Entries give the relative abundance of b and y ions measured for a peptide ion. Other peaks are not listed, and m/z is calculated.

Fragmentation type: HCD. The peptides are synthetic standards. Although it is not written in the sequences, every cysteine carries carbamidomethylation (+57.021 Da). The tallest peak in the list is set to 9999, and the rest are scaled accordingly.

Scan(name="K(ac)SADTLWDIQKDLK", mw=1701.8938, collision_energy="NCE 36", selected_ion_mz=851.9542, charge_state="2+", peaks=[(147.113, 5497, "y(1)"), (258.145, 9999, "b(2)"), (260.197, 4899, "y(2)"), (329.182, 6201, "b(3)"), (375.224, 3601, "y(3)"), (444.209, 4599, "b(4)"), (503.319, 5297, "y(4)"), (631.377, 4899, "y(5)"), (744.461, 6498, "y(6)"), (859.488, 6699, "y(7)"), (1045.568, 9901, "y(8)"), (1158.652, 1700, "y(9)"), (1259.699, 3000, "y(10)"), (1443.711, 1200, "b(12)"), (1445.763, 1300, "y(12)"), (1532.796, 1200, "y(13)")])

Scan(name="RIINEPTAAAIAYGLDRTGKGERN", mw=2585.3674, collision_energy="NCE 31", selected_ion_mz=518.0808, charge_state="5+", peaks=[(133.061, 1800, "y(1)"), (270.192, 1100, "b(2)"), (289.162, 200, "y(2)"), (313.685, 200, "b(5)++"), (383.277, 1600, "b(3)"), (401.546, 600, "y(11)+++"), (412.735, 300, "b(7)++"), (448.253, 200, "b(8)++"), (455.901, 2099, "y(12)+++"), (459.249, 900, "y(8)++"), (479.580, 1300, "y(13)+++"), (497.319, 4399, "b(4)"), (516.763, 1200, "y(9)++"), (517.274, 1600, "y(14)+++"), (519.291, 200, "b(10)++"), (540.953, 800, "y(15)+++"), (564.632, 1100, "y(16)+++"), (573.305, 1400, "y(10)++"), (588.311, 700, "y(17)+++"), (601.815, 9999, "y(11)++"), (603.321, 500, "y(5)"), (609.336, 500, "b(17)+++"), (621.994, 400, "y(18)+++"), (626.362, 6699, "b(5)"), (654.345, 1700, "y(19)+++"), (660.342, 200, "y(6)"), (683.347, 7299, "y(12)++"), (718.866, 7597, "y(13)++"), (775.408, 1700, "y(14)++"), (810.926, 1700, "y(15)++"), (824.462, 400, "b(7)"), (846.445, 1400, "y(16)++"), (881.963, 800, "y(17)++"), (895.500, 400, "b(8)"), (932.487, 600, "y(18)++")])

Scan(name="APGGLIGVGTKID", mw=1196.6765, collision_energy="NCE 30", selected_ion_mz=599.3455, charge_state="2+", peaks=[(134.045, 500, "y(1)"), (169.097, 2099, "b(2)"), (226.119, 800, "b(3)"), (247.129, 1899, "y(2)"), (283.140, 1300, "b(4)"), (375.224, 1400, "y(3)"), (396.224, 3601, "b(5)"), (476.271, 800, "y(4)"), (509.308, 2700, "b(6)"), (532.827, 2500, "b(12)++"), (533.293, 3200, "y(5)"), (563.827, 9999, "y(12)++"), (566.330, 700, "b(7)"), (632.361, 800, "y(6)"), (665.398, 1400, "b(8)"), (689.383, 6000, "y(7)"), (722.420, 400, "b(9)"), (802.467, 3501, "y(8)"), (823.467, 1300, "b(10)"), (915.551, 800, "y(9)"), (951.562, 1600, "b(11)"), (972.572, 700, "y(10)"), (1029.594, 3501, "y(11)"), (1126.647, 300, "y(12)")])

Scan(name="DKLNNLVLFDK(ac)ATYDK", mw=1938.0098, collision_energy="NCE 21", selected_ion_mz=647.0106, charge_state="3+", peaks=[(147.113, 600, "y(1)"), (244.129, 400, "b(2)"), (262.140, 1300, "y(2)"), (293.153, 300, "b(5)++"), (349.695, 4599, "b(6)++"), (384.200, 500, "y(6)++"), (399.229, 4299, "b(7)++"), (425.203, 1899, "y(3)"), (441.714, 1300, "y(7)++"), (455.771, 2099, "b(8)++"), (471.256, 200, "b(4)"), (515.248, 6298, "y(8)++"), (526.251, 2900, "y(4)"), (529.306, 500, "b(9)++"), (571.790, 6899, "y(9)++"), (585.299, 2600, "b(5)"), (586.819, 300, "b(10)++"), (597.288, 3501, "y(5)"), (621.324, 800, "y(10)++"), (671.872, 1000, "b(11)++"), (677.866, 100, "y(11)++"), (698.383, 6201, "b(6)"), (707.390, 800, "b(12)++"), (757.914, 700, "b(13)++"), (767.393, 2199, "y(6)"), (797.452, 9599, "b(7)"), (839.446, 300, "b(14)++"), (882.420, 6498, "y(7)"), (896.959, 300, "b(15)++"), (910.536, 5497, "b(8)"), (1029.489, 9999, "y(8)"), (1057.604, 1000, "b(9)"), (1142.573, 8700, "y(9)"), (1172.631, 400, "b(10)"), (1241.641, 1200, "y(10)")])

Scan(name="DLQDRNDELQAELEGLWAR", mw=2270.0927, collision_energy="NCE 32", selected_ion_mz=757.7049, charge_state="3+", peaks=[(175.119, 2500, "y(1)"), (229.118, 1200, "b(2)"), (246.156, 1600, "y(2)"), (357.177, 600, "b(3)"), (422.737, 200, "y(7)++"), (432.235, 3401, "y(3)"), (493.712, 1600, "b(8)++"), (545.319, 1700, "y(4)"), (550.254, 1800, "b(9)++"), (602.341, 9999, "y(5)"), (614.284, 1899, "b(10)++"), (628.305, 900, "b(5)"), (649.802, 2600, "b(11)++"), (731.383, 8398, "y(6)"), (742.348, 500, "b(6)"), (844.468, 7001, "y(7)"), (857.375, 1999, "b(7)"), (957.969, 500, "y(16)++"), (973.510, 5600, "y(8)"), (986.417, 9398, "b(8)"), (1013.479, 500, "b(17)++"), (1021.998, 600, "y(17)++"), (1044.547, 7001, "y(9)"), (1099.501, 5297, "b(9)"), (1172.606, 1500, "y(10)"), (1227.560, 1999, "b(10)"), (1285.690, 400, "y(11)"), (1298.597, 1300, "b(11)"), (1427.640, 1000, "b(12)")])

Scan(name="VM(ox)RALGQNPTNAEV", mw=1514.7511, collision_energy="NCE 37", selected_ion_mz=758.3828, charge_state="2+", peaks=[(118.086, 600, "y(1)"), (247.129, 600, "y(2)"), (318.166, 300, "y(3)"), (386.710, 700, "b(7)++"), (403.212, 1600, "b(3)"), (432.209, 200, "y(4)"), (443.732, 2500, "b(8)++"), (474.249, 1400, "b(4)"), (492.258, 400, "b(9)++"), (542.782, 600, "b(10)++"), (587.333, 3000, "b(5)"), (599.803, 300, "b(11)++"), (630.309, 1300, "y(6)"), (635.322, 1700, "b(12)++"), (644.355, 1200, "b(6)"), (772.413, 3999, "b(7)"), (886.456, 9999, "b(8)"), (1084.557, 800, "b(10)"), (1198.600, 400, "b(11)"), (1269.655, 400, "y(12)")])

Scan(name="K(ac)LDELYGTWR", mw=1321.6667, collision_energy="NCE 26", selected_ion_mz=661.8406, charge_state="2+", peaks=[(175.119, 400, "y(1)"), (284.197, 2900, "b(2)"), (361.198, 700, "y(2)"), (399.224, 1700, "b(3)"), (462.246, 400, "y(3)"), (519.267, 3200, "y(4)"), (528.266, 1500, "b(4)"), (641.350, 1000, "b(5)"), (682.331, 4299, "y(5)"), (795.415, 2199, "y(6)"), (804.414, 500, "b(6)"), (861.435, 100, "b(7)"), (924.457, 1899, "y(7)"), (962.483, 100, "b(8)"), (1039.484, 9999, "y(8)"), (1152.568, 1500, "y(9)")])

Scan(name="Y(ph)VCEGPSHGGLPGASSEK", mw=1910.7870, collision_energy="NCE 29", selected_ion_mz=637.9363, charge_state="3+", peaks=[(147.113, 1200, "y(1)"), (338.169, 2600, "y(7)++"), (343.105, 1600, "b(2)"), (450.219, 300, "y(4)"), (503.136, 1500, "b(3)"), (520.262, 400, "y(11)++"), (578.278, 500, "y(6)"), (612.304, 1400, "y(13)++"), (640.815, 5600, "y(14)++"), (675.331, 4099, "y(7)"), (705.336, 2600, "y(15)++"), (785.352, 9999, "y(16)++"), (834.886, 500, "y(17)++"), (845.436, 300, "y(9)"), (902.458, 1200, "y(10)"), (1124.387, 500, "b(10)"), (1237.471, 400, "b(11)")])